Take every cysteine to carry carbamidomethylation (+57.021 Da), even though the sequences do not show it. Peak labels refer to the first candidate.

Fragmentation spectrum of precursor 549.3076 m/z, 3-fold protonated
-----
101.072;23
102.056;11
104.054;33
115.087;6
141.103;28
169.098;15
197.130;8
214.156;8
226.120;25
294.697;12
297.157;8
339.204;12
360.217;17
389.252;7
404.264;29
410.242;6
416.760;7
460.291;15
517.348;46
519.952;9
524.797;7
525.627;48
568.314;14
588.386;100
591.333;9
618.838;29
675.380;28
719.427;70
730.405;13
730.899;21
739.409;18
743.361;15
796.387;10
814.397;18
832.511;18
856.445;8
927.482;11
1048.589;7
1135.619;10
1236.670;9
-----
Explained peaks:
mz,ion
404.26,y3 +TRK
517.35,y4 +I
588.39,y5 +A
294.70,y5++
719.43,y6 +M
360.22,y6++
832.51,y7 +L
416.76,y7++
1048.59,y9 +SE
524.80,y9++
1135.62,y10 +S
568.31,y10++
1236.67,y11 +T
618.84,y11++
675.38,y12++ +L
739.41,y13++ +Q
525.63,y14+++ +P
169.10,b2 +AP
297.16,b3 +Q
410.24,b4 +L
814.40,b8
927.48,b9 +L
730.41,y13-H2O++
730.90,y13-NH3++
796.39,b8-H2O
141.10,a2
226.12,internal PQ
339.20,internal PQL
101.07,imm Q
102.06,imm E
104.05,imm M
Proposed sequence: APQLTSSELMAITRK (confidence 99%)
Theoretical neutral mass: 1644.8869 Da
Explained intensity: 89%
Cleavages seen: 11 of 14
Observed mass: 1644.901 Da

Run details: Source organism: Homo sapiens. The protease used was trypsin. The fragments were produced by HCD.